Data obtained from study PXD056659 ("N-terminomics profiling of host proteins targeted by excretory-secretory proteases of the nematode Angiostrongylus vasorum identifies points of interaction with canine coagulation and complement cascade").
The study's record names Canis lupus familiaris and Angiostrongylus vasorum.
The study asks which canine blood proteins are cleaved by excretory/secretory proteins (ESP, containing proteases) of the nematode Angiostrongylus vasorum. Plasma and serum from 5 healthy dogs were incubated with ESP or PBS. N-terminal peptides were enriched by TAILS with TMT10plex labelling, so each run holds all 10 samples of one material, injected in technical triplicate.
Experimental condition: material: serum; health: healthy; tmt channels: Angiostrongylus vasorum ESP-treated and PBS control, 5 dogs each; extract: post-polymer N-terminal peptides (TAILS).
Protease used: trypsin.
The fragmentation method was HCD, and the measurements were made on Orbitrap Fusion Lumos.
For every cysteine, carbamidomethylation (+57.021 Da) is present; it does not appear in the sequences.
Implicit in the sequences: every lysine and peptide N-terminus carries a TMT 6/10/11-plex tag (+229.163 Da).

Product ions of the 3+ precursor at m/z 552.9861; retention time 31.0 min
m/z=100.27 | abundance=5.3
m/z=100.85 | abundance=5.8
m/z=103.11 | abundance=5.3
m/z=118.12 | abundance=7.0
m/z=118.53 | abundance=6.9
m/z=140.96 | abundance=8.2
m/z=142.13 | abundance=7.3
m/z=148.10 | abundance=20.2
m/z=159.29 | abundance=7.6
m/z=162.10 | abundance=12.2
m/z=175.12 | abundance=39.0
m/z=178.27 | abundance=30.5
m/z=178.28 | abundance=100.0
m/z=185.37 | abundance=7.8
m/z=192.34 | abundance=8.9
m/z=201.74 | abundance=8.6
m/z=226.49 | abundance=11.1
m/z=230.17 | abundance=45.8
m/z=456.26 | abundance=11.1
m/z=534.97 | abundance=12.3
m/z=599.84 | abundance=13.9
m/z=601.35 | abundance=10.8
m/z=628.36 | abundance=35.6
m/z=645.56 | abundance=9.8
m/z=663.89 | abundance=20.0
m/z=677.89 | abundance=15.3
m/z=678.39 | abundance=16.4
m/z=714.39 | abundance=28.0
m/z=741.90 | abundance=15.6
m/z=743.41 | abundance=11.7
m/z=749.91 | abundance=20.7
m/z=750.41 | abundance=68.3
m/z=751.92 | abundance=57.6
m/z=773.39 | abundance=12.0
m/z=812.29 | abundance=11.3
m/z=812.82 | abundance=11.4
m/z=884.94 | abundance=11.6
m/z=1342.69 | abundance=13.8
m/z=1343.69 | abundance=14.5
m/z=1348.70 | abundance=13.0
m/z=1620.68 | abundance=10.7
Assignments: 230.17 [cleaved tag]; 175.12 [y1]; 628.36 [b8^2]; 678.39 [b9^2+i]; 677.89 [b9^2]; 599.84 [b7^2]; 773.39 [y7]; 456.26 [b2]; 601.35 [y9^2]
Suggested sequence: PEAKGQEGVQR (99%)
PTMs: only the fixed ones; Chemical formula: C65[13C]8H123N19[15N]2O22; Calculated mass: 1655.9361 Da; Mass error: +0.2 ppm; Backbone bonds with an ion: 6 of 10; Protein: Complement C3 (C3, A0A8C0NYP3); Position in protein: 999-1009; Precursor neutral mass: 1655.936 Da; Specificity: one end was not made by the enzyme; Residues the ladder does not order: P1-E2, A3-K4, G5-E7